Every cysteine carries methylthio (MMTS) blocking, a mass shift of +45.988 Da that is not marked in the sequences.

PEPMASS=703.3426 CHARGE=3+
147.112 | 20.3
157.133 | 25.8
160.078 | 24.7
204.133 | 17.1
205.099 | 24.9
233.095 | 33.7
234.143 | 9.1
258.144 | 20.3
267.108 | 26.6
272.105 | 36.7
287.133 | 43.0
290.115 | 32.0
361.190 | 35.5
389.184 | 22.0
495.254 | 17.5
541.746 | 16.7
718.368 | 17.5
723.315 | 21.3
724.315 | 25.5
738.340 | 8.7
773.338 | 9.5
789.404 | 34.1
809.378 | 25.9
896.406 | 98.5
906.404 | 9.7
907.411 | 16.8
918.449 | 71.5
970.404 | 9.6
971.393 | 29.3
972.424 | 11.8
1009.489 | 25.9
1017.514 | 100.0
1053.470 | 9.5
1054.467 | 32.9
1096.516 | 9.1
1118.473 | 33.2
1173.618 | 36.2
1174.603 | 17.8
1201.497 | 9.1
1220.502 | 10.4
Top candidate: HELKEFNNSISAQDNYAK
Chance of being right: 90%
Modifications: none
Formula: C91H138N26O32
Theoretical neutral mass: 2106.9970 Da
Precursor mass error: +4.2 ppm
Matched intensity: 27%
Backbone bonds with an ion: 8 of 17
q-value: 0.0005
Source protein: Golgi to ER traffic protein 1 (GET1, P53192)
Neutral mass: 2107.006 Da
Residues whose order the peaks leave open: H1-E2, L3-N8, Q13-D14, N15-A17
Fragment assignments: {"y8": 896.41, "internal-SAQ": 287.13, "b2": 267.11, "y9": 1009.49, "y7": 809.38, "y1": 147.11, "y4": 495.25, "b9-NH3++": 541.75, "y10": 1096.52, "y6": 738.34}

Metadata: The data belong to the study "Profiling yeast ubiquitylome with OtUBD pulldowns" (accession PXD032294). organism=Saccharomyces cerevisiae. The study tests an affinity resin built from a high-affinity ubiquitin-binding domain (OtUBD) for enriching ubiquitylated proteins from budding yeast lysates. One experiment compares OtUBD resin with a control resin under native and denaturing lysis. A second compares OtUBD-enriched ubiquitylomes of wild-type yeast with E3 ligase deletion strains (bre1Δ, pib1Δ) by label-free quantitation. Sample details: material: whole cell lysate, affinity pulldown eluate; medium: YPD; time: mid-exponential phase. Enzyme used for proteolysis: trypsin. What were the spectra measured on? Q Exactive.